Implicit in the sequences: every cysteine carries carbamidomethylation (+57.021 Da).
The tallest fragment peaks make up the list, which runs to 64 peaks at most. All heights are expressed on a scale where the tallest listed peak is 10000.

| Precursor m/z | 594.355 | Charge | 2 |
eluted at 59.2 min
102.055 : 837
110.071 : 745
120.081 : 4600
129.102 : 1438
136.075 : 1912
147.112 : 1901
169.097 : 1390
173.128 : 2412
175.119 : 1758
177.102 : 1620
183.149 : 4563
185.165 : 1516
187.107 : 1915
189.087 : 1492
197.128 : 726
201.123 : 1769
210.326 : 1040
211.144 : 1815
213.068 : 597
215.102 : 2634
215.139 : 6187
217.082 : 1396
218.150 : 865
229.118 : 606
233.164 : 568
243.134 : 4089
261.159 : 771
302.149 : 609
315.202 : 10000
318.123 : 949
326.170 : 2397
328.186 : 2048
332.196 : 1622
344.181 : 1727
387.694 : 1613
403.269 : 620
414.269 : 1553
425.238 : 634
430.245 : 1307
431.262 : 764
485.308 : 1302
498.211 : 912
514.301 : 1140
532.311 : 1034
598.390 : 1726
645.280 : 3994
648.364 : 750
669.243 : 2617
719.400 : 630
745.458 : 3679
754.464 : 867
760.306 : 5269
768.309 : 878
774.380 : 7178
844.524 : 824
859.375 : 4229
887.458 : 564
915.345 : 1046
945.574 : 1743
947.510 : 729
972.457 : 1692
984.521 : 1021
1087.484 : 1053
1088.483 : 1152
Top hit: LETVFLAVPAK 0.99
Monoisotopic mass: 1186.6962 Da | Share of listed intensity explained: 40% | Backbone bonds with an ion: 9 of 10 | Order taken from the database: L1-E2
Peak identities: 315.202: y3 | 215.139: a2 | 120.081: immonium F | 243.134: b2 | 745.458: y7 | 326.170: b3-H2O | 147.112: y1 | 201.123: y2-NH3 | 945.574: y9 | 344.181: b3 | 598.390: y6 | 332.196: internal FLA | 414.269: y4 | 129.102: y1-H2O | 485.308: y5 | 218.150: y2 | 102.055: immonium E | 844.524: y8 | 431.262: internal VFLA | 425.238: b4-H2O
Looks chimeric with: VDIVDFYCR/2 at m/z 593.78, with 175.119: y1 | 215.102: b2 | 328.186: b3 | 498.211: y3 | 645.280: y4 | 760.306: y5 | 859.375: y6 | 972.457: y7 | 1087.484: y8

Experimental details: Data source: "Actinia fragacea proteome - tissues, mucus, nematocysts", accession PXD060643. Sample source (organism): Actinia fragacea. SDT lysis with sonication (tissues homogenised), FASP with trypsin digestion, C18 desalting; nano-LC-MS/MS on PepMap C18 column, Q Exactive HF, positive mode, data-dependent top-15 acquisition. Sample details: material: nematocysts; extract: SDT buffer protein extract, trypsin digest. The proteins had been digested by trypsin. Instrument: Q Exactive HF.